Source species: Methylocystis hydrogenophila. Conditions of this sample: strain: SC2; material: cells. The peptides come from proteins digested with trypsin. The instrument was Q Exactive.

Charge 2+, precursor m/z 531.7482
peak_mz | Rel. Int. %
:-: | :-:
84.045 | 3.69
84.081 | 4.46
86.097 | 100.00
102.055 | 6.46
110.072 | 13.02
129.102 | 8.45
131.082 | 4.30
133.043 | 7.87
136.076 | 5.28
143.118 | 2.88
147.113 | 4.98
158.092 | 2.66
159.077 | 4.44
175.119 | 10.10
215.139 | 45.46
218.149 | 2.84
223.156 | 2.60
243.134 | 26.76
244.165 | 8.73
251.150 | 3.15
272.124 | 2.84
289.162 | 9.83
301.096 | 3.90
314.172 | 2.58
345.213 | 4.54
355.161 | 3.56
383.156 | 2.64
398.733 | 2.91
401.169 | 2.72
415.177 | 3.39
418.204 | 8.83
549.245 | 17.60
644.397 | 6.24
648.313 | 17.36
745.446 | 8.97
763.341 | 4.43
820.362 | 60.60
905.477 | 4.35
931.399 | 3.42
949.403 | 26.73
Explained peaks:
- imm(E-H2O), 84.045
- imm(L/I), 86.097
- imm(E), 102.055
- y1-NH3, 158.092
- y1, 175.119
- a2, 215.139
- b2, 243.134
- internal GDV, 272.124
- y3, 289.162
- internal EGDV, 401.169
- y4, 418.204
- y5, 549.245
- y6, 648.313
- y7, 763.341
- y8, 820.362
- y9-H2O, 931.399
- y9, 949.403
Likeliest peptide: IEGDVMEGGR
Match probability: 99%
Modifications: none | Chemical formula: C42H71N13O17S | Share of listed intensity explained: 75% | Cleavages seen: 8 of 9 | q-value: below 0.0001 | Protein: Orotate phosphoribosyltransferase (pyrE, A0ABX6ELS4) | Location: 115-124 | Order not shown by the fragments: none
Likely also present: GTC[Carbamidomethyl]TSIVTPK [z=2] - y1 147.113, b2 159.077, y2 244.165, y3 345.213, y6 644.397, y7 745.446, y8 905.477